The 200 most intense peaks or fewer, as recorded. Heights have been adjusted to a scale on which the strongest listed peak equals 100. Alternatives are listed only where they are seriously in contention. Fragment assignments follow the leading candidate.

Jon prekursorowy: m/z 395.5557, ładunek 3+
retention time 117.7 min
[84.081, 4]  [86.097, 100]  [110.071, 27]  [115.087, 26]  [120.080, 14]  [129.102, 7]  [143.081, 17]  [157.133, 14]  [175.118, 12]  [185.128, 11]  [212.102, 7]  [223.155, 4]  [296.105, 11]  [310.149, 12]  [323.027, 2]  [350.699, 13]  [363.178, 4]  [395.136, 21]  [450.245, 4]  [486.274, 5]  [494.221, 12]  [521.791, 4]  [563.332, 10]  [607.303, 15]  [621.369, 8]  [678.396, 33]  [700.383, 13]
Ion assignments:
- imm L/I, 86.097
- imm H, 110.071
- a2+, 115.087
- imm F, 120.080
- b2+, 143.081
- int(AL-CO), 157.133
- y1+, 175.118
- int(AL), 185.128
- y5++, 350.699
- y3+, 450.245
- y8++, 486.274
- y9++, 521.791
- y4+, 563.332
- y5+, 700.383
Top candidate: AAASALHLFQR [high]
PTMs: none | Elemental formula: C53H85N17O14 | Error: -0.8 ppm | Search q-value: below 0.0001 | Taxon: Pseudomonas putida | Neutral mass: 1183.645 Da

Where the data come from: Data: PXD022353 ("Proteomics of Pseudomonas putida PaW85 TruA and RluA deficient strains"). This one is from Pseudomonas putida KT2440. The sample: strain: PaW85 (KT2440 isogenic); material: whole cells; genotype: rluA deletion; medium: M9 glucose + casamino acids; time: mid-log phase. Digestion: trypsin. Acquisition instrument: LTQ Orbitrap XL.